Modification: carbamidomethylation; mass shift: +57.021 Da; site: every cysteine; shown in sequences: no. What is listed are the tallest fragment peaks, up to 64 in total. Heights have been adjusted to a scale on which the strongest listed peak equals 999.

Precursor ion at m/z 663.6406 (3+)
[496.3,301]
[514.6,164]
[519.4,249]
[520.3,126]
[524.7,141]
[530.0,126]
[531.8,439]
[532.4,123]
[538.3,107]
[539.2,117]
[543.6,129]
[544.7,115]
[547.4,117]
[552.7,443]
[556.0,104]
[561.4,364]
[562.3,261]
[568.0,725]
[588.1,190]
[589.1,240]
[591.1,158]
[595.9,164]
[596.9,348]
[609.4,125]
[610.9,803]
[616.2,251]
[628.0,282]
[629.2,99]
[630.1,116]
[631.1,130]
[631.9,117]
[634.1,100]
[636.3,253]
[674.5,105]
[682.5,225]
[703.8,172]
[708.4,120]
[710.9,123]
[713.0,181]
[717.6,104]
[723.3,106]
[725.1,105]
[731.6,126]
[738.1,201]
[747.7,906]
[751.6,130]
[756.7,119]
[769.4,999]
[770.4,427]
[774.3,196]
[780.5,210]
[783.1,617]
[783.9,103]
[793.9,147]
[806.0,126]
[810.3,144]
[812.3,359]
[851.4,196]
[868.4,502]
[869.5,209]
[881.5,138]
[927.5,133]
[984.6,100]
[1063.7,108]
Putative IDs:
  GTEHASASAN[+0.9840]GHVSYSAVSR (very likely)
Molecular formula: C81H125N27O32
Calculated monoisotopic mass: 1987.8984 Da
Error: +0.8 ppm
Matched intensity: 53%
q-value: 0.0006
Neutral mass: 1987.900 Da
Peaks accounted for:
* 519.4 = y5
* 682.5 = y6 +Y
* 769.4 = y7 +S
* 868.4 = y8 +V
* 531.8 = y10^2 +GH
* 703.8 = y14^2
* 747.7 = y15^2 +S
* 783.1 = y16^2 +A
* 568.0 = y17^3 +H
* 496.3 = b5
* 812.3 = b9
* 927.5 = b10 +N[+0.9840]
* 561.4 = b12^2 +GH
* 610.9 = b13^2 +V
* 636.3 = b7-H2O
* 851.4 = y17^2 or y8-NH3
* 770.4 = y7 M+1
* 869.5 = y8 M+1

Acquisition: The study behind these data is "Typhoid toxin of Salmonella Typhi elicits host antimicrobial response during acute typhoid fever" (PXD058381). Species sampled: Homo sapiens. Conditions of this sample: material: blood plasma, immunodepleted of 14 abundant proteins. The proteins had been digested by trypsin. How were the spectra acquired? On LTQ Orbitrap Elite, using CID. Low-resolution MS/MS; allow 0.5 m/z on fragment masses.